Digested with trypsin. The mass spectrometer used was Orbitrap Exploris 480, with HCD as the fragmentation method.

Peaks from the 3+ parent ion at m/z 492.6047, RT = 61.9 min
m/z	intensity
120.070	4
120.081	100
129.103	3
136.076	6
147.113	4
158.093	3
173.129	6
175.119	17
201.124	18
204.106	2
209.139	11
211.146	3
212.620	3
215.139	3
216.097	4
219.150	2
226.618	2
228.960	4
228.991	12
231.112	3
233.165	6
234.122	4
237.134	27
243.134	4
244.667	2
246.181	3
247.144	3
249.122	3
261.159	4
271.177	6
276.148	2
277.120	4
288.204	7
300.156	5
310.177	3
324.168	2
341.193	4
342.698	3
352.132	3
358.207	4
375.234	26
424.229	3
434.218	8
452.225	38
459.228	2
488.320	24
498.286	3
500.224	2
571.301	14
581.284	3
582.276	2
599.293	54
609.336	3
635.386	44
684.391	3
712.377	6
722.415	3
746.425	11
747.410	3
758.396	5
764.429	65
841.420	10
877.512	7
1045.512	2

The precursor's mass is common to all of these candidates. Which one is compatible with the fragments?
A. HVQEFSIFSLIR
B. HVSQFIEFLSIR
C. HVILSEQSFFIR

Choose B, HVSQFIEFLSIR.

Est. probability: 0.99
Fragment matches: 120.081 = Imm-F, 764.429 = y6, 599.293 = b5, 635.386 = y5, 452.225 = b4, 237.134 = b2, 375.234 = y3, 488.320 = y4, 201.124 = internal-LS, 175.119 = y1, 571.301 = a5, 746.425 = y6-H2O, 209.139 = a2, 841.420 = b7, 434.218 = b4-H2O, 288.204 = y2, 877.512 = y7, 173.129 = internal-LS-CO, 233.165 = internal-FI-CO, 712.377 = b6, 271.177 = y2-NH3, 243.134 = internal-IE, 358.207 = y3-NH3, 216.097 = internal-SQ, 277.120 = internal-EF, 261.159 = internal-FI, 158.093 = y1-NH3, 424.229 = a4, 249.122 = internal-EF-CO, 581.284 = b5-H2O, 747.410 = y6-NH3, 215.139 = internal-IE-CO, 324.168 = b3, 244.667 = y4(2+), 226.618 = b4(2+)